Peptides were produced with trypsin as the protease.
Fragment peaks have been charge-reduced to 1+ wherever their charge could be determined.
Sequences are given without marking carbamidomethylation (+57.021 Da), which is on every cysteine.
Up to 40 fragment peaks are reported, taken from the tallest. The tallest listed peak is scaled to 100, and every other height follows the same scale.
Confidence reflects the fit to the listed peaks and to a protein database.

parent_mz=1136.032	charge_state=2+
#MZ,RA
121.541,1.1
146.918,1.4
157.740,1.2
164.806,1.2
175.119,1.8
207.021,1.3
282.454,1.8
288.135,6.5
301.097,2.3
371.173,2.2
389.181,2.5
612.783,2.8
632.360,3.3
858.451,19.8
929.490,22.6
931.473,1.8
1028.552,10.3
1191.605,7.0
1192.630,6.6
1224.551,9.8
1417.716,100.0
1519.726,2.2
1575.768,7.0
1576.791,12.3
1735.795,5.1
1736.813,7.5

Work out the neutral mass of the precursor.
Result 2270.049 Da; calc: (m/z − 1.00728) × 2.

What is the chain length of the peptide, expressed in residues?
Residues: 19.

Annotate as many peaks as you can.
175.12 y1+; 288.14 b2+; 371.17 b3-H2O+; 389.18 b3+; 632.36 y5+; 858.45 y7+; 929.49 y8+; 1028.55 y9+; 1191.61 y10+; 1417.72 y12+; 1575.77 y14+; 1735.80 y15+

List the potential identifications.
TWTFCGTPEYVAPEVIMNR, high

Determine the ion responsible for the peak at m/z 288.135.
The ion b2+ accounts for m/z 288.135: the first 2 residues (TW), charge 1+.

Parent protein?
cGMP-dependent protein kinase (LOC118272099, A0A2H1W9X7, Spodoptera frugiperda), residues 906 to 924; it is shared, with other genes numbering 2.

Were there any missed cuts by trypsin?
Missed cleavages: none.